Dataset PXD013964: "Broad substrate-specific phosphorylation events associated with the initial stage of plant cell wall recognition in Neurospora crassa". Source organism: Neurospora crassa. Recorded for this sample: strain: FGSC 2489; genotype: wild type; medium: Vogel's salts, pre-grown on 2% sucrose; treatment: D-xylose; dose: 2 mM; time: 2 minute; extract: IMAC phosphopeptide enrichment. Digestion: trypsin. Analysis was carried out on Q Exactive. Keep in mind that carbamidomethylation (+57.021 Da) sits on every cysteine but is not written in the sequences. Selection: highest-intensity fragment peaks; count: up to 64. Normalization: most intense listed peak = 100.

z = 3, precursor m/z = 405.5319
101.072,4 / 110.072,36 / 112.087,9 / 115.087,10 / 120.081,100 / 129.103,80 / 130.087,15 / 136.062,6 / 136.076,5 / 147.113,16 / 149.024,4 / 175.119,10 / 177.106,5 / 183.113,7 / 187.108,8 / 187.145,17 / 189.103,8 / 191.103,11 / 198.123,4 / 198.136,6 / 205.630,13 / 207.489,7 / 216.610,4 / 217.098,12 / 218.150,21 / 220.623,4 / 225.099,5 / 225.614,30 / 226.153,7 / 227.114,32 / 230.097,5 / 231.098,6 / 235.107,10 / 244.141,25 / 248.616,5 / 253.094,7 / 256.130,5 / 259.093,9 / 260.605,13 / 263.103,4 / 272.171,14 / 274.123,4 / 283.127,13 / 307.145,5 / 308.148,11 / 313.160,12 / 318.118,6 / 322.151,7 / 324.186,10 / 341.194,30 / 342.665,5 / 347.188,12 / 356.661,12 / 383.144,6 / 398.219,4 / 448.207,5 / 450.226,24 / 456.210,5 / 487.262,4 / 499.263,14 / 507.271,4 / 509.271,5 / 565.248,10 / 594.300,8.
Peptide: VKS[Phospho]FPKDDAK
Certainty: highly likely, 90%
Next best: nothing close
Modified residues: phosphorylation on S3
Theoretical neutral mass: 1213.5744 Da
Mass error: -0.4 ppm
Backbone bonds with an ion: 3 of 9
Taxon: Neurospora crassa
Precursor neutral mass: 1213.574 Da
Fragment matches:
101.072,4 = none / 110.072,36 = none / 112.087,9 = none / 115.087,10 = none / 120.081,100 = immonium F / 129.103,80 = y1-H2O / 130.087,15 = y1-NH3 / 136.062,6 = none / 136.076,5 = none / 147.113,16 = y1 / 149.024,4 = none / 175.119,10 = none / 177.106,5 = none / 183.113,7 = none / 187.108,8 = none / 187.145,17 = none / 189.103,8 = none / 191.103,11 = none / 198.123,4 = none / 198.136,6 = none / 205.630,13 = none / 207.489,7 = none / 216.610,4 = none / 217.098,12 = none / 218.150,21 = y2 / 220.623,4 = none / 225.099,5 = none / 225.614,30 = none / 226.153,7 = none / 227.114,32 = none / 230.097,5 = none / 231.098,6 = none / 235.107,10 = none / 244.141,25 = none / 248.616,5 = none / 253.094,7 = none / 256.130,5 = none / 259.093,9 = none / 260.605,13 = none / 263.103,4 = none / 272.171,14 = none / 274.123,4 = none / 283.127,13 = none / 307.145,5 = none / 308.148,11 = none / 313.160,12 = none / 318.118,6 = none / 322.151,7 = none / 324.186,10 = none / 341.194,30 = none / 342.665,5 = none / 347.188,12 = none / 356.661,12 = none / 383.144,6 = none / 398.219,4 = none / 448.207,5 = y4 / 450.226,24 = b8-H3PO4(2+) / 456.210,5 = internal PKDD / 487.262,4 = none / 499.263,14 = none / 507.271,4 = none / 509.271,5 = y9-H3PO4(2+) / 565.248,10 = none / 594.300,8 = none.